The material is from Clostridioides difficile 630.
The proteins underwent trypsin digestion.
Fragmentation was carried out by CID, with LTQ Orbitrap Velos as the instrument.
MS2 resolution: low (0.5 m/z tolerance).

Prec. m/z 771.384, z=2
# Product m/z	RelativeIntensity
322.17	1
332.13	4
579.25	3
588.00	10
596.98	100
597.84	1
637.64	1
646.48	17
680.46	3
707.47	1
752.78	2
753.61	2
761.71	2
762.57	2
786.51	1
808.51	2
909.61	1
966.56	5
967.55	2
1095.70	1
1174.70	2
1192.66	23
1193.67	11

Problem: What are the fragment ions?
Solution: 579.25 y5, 680.46 y6, 808.51 y7, 966.56 y9, 1192.66 y11, 596.98 y11^2+, 646.48 y12^2+, 588.00 y11-18^2+, 332.13 b3-18, 967.55 y9 13C, 1193.67 y11 13C

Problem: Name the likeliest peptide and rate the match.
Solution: YSVPEGTQTGTVFR (99%)